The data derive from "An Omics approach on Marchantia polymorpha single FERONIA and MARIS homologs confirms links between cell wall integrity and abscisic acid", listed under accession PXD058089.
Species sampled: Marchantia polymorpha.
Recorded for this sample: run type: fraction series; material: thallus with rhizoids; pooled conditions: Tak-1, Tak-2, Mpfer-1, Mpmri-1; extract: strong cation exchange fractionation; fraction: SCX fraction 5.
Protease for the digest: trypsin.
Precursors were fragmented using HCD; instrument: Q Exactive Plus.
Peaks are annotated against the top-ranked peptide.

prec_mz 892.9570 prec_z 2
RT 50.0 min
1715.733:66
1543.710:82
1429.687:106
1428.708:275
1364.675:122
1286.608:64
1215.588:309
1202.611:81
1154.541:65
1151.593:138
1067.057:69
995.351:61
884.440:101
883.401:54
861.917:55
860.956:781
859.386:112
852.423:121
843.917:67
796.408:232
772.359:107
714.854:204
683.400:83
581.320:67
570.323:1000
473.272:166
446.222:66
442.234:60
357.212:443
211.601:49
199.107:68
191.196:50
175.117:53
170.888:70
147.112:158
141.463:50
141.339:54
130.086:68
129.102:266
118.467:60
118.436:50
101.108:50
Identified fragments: 147.112 y1 +K, 473.272 y5, 570.323 y6 +P, 683.400 y7 +L, 1202.611 y12, 1428.708 y14 +PE, 714.854 y14 2+, 1543.710 y15 +D, 772.359 y15 2+, 357.212 b3 +KID, 1215.588 b11, 129.102 y1-H2O, 130.086 y1-NH3, 1151.593 b11-CH4SO, 101.108 a1, 860.956 p-CH4SO 2+, 884.440 p-NH3 2+, 199.107 int. PT
Best candidate: KIDPESGM[Oxidation]EVLPPTGAK, probability 90%
PTMs: oxidation on M8
Elemental formula: C77H129N19O27S
Precursor mass error: -1.8 ppm
Cleavages seen: 7 of 16
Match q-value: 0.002
Source protein: Lipoxygenase (AXG93_2381s1250, A0A176VNA9)
Location: 315-331
Species: Marchantia polymorpha
Neutral mass: 1783.899 Da